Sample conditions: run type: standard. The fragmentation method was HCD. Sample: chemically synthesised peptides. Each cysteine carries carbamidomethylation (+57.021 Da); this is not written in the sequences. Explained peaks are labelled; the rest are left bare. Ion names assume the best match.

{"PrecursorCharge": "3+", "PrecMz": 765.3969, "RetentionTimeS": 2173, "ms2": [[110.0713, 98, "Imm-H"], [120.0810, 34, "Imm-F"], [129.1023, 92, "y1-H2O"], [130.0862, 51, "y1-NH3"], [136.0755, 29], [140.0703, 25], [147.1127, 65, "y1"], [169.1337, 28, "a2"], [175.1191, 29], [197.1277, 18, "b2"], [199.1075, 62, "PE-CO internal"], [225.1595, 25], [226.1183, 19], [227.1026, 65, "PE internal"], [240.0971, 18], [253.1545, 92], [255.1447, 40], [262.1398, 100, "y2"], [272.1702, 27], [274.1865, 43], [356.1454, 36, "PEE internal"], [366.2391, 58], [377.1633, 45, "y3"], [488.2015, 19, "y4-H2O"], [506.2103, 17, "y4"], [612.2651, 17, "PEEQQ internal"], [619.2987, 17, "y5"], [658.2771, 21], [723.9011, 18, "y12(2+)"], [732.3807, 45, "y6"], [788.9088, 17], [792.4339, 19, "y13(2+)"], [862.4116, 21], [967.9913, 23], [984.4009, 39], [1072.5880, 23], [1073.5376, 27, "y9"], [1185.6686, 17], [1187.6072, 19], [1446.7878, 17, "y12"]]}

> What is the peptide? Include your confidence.
VPEEQQHLLFRGQLLEDDK (confidence 99%)

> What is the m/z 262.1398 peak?
The peak at m/z 262.1398 is the ion y2, which here means the last 2 residues (DK), charge 1+.

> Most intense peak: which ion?
m/z 262.1398 is due to y2, that is, the last 2 residues (DK), charge 1+.

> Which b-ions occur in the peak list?
b2.

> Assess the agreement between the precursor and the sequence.
Compared with the calculated m/z (765.3974), the error amounts to -0.6 ppm.